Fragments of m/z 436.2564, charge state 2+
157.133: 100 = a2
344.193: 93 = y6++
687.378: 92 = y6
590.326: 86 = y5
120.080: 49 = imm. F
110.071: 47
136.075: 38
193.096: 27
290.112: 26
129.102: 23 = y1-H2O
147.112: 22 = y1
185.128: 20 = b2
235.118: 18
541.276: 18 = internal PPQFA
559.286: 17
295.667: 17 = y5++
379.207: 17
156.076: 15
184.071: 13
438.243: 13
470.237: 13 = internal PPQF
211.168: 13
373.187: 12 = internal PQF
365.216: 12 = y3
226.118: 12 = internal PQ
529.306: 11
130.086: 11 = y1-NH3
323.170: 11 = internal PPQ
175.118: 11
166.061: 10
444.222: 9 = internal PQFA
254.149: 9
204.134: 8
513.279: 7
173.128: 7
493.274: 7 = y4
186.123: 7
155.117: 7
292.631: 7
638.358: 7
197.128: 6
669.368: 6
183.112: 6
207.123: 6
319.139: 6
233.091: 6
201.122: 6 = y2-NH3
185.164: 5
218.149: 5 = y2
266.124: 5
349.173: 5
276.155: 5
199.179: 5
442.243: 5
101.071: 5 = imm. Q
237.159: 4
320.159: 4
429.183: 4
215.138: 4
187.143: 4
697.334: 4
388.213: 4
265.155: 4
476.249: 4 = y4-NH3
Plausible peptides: {"ALPPQFAK": "99%"}
Chemical formula: C42H66N10O10; Mass error: +2.2 ppm; Explained intensity: 59%; Cleavages seen: 6 of 7; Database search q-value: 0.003; Source protein: SH3 domain-binding glutamic acid-rich-like protein 3 (LOC116303172, A0A6P8IQ09); Location: 61-68; Measured neutral mass: 870.498 Da

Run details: The biological material was derived from Actinia fragacea. Digested with trypsin. Instrument | Q Exactive HF.